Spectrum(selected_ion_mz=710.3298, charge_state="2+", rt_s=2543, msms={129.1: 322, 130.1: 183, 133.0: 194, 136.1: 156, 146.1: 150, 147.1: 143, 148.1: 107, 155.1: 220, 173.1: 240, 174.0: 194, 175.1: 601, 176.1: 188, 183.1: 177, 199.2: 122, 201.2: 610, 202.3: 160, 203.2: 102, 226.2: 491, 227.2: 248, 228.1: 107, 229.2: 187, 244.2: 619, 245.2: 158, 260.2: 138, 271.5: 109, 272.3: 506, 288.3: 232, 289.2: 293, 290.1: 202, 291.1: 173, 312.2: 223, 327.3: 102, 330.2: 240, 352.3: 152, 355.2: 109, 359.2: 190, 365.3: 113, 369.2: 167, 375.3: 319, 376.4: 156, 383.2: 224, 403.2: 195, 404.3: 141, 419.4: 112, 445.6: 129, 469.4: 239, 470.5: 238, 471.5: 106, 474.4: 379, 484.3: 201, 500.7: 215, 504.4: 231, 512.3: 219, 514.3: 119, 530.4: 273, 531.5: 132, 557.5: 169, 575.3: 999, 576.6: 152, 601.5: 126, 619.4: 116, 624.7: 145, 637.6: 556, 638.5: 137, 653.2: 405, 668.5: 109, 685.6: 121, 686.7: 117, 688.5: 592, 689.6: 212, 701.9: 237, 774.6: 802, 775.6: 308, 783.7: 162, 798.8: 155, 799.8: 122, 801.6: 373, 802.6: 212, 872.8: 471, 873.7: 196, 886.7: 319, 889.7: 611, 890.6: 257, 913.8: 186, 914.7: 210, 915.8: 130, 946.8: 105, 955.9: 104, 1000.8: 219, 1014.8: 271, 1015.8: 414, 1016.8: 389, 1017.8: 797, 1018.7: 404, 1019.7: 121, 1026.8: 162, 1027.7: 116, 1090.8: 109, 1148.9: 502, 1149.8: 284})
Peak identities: 175.1: y(1); 288.3: y(2); 474.4: y(3); 637.6: y(4); 774.6: y(5); 889.7: y(6); 445.6: y(6)++; 1017.8: y(7); 1148.9: y(8); 624.7: y(9)++; 653.2: y(10)++; 173.1: b(2); 272.3: b(3); 403.2: b(4); 783.7: b(7); 514.3: b(5)-NH3; 244.2: a(3); 136.1: immonium Y; 638.5: y(4) isotope; 775.6: y(5) isotope; 890.6: y(6) isotope; 1018.7: y(7) isotope; 1149.8: y(8) isotope
Call: N[Deamidated]GVMQDHYWLR
Est. probability: 95%
PTMs: deamidation on N1
Chemical formula: C63H90N18O18S
Calculated monoisotopic mass: 1418.6401 Da
Intensity explained: 34%
Cleavages seen: 10 of 10
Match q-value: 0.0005

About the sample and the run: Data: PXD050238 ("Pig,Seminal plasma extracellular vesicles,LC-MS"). The sample derives from Sus scrofa domesticus. Extracellular vesicles isolated from seminal plasma by differential ultracentrifugation and 0.22 µm filtration; lysed in 8 M urea, reduced, alkylated, trypsin-digested by FASP; C18 nano-LC with 12-step separation on Orbitrap Fusion, data-dependent MS/MS. Recorded for this sample: strain: Yorkshire; material: seminal plasma extracellular vesicles; extract: ultracentrifugation-isolated vesicles, urea lysis, FASP trypsin digest. The digest was prepared with trypsin. Recorded with HCD fragmentation (instrument: Orbitrap Fusion). MS2 resolution: low (0.5 m/z tolerance).